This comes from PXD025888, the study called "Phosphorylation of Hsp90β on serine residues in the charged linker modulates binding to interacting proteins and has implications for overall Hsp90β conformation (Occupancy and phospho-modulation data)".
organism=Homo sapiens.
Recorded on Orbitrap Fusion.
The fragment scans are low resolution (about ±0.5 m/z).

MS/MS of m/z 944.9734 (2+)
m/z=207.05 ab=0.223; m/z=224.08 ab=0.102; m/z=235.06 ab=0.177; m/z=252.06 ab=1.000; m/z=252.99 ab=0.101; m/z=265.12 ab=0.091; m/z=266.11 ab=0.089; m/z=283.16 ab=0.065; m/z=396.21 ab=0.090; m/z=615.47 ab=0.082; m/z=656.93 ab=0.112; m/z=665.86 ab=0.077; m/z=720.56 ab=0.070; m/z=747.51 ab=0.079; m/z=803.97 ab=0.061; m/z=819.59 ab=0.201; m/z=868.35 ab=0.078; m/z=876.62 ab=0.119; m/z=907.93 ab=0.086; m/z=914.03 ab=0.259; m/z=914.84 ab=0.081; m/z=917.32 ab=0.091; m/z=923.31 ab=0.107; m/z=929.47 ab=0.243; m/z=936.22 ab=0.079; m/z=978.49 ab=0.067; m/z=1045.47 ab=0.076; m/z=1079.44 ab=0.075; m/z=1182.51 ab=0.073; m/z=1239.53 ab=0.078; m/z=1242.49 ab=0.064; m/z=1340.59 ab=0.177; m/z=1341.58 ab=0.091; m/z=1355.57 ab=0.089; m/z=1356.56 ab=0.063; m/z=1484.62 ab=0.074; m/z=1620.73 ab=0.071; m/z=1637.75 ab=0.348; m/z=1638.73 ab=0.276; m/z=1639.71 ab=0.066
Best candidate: HNPTVTGHQEQTYLQK[Label:13C(6)15N(2)]
Confidence: 0.99
Mods: a heavy SILAC label on K16
Precursor error: +0.2 ppm
From protein: La-related protein 4 (LARP4, Q71RC2)
Position in protein: 413-428
Taxon: Homo sapiens
Measured neutral mass: 1887.932 Da
Residues whose order the peaks leave open: P3-T4, E10-Q11, Q15-K16
Ions assigned:
252.06 → b2
1637.75 → y14
1638.73 → y14 isotope
819.59 → y14++
235.06 → b2-NH3
1340.59 → y11
876.62 → y15++
656.93 → b12-H2O++
224.08 → a2
917.32 → y7
1341.58 → y11 isotope
265.12 → y2-H2O
396.21 → y3
615.47 → b11++
747.51 → b13++
1239.53 → y10
665.86 → b12++
1045.47 → y8
1182.51 → y9
1620.73 → y14-NH3
720.56 → y12++
283.16 → y2
803.97 → b14++